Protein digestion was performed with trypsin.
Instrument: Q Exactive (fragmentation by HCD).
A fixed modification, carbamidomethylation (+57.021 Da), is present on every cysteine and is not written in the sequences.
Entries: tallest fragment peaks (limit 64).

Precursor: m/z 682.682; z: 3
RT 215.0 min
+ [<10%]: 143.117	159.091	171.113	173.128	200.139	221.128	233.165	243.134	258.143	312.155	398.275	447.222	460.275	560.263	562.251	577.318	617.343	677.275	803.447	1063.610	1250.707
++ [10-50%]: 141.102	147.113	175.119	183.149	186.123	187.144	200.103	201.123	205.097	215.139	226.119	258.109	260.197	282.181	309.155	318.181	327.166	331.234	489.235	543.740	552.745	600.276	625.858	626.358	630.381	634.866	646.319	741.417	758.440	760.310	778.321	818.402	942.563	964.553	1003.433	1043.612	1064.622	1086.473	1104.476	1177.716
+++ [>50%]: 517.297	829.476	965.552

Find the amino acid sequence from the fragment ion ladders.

The precursor at m/z 682.682 with charge 3+ has a neutral mass of 2045.024 Da.

y-ion series, C-terminus onward, starting at 19.018 (water plus a proton):
y1 147.113: +128.095 = K
y2 260.197: +113.084 = L/I
y3 331.234: +71.037 = A
y4 460.275: +129.041 = E
y5 517.297: +57.022 = G
y6 630.381: +113.084 = L/I
y7 758.440: +128.059 = Q
y8 829.476: +71.036 = A
y9 942.563: +113.087 = L/I
y10 1043.612: +101.049 = T
Difference between MH+ and the last y ion: 1002.42 = a gap, left open

With a proton (1.007) as the starting point, the b ladder from the N-terminus reads:
b2 205.097: +204.090 = a gap that could be F + G
b3 318.181: +113.084 = L/I
b4 447.222: +129.041 = E
b5 562.251: +115.029 = D
b6 677.275: +115.024 = D
b7 778.321: +101.046 = T
b9 1003.433: +225.112 = a gap that could be P + Q
b10 1104.476: +101.043 = T

Result: [gap 204.090]LEDDT[gap 225.112]TLAQLGEALK, incomplete where a mass is shown. L = Leu or Ile.

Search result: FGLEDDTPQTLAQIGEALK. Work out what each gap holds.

Gap 204.090 -> FG (204.090)
Gap 225.112 -> PQ (225.111)
Whole peptide: calculated 2045.032 Da, measured 2045.024.

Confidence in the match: 99%
Marked peaks: 147.113 -> y1 | 260.197 -> y2 | 331.234 -> y3 | 460.275 -> y4 | 517.297 -> y5 | 630.381 -> y6 | 758.440 -> y7 | 829.476 -> y8 | 942.563 -> y9 | 1043.612 -> y10 | 634.866 -> y12++ | 205.097 -> b2 | 318.181 -> b3 | 447.222 -> b4 | 562.251 -> b5 | 677.275 -> b6 | 778.321 -> b7 | 1003.433 -> b9 | 1104.476 -> b10 | 741.417 -> y7-NH3 | 1250.707 -> y12-H2O | 625.858 -> y12-H2O++ | 626.358 -> y12-NH3++ | 760.310 -> b7-H2O | 1086.473 -> b10-H2O | 143.117 -> internal GL-CO | 171.113 -> internal GL | 187.144 -> internal TL-CO | 200.103 -> internal AQ | 215.139 -> internal TL | 226.119 -> internal PQ | 243.134 -> internal LE | 258.109 -> internal GEA | 309.155 -> internal TPQ-H2O | 327.166 -> internal TPQ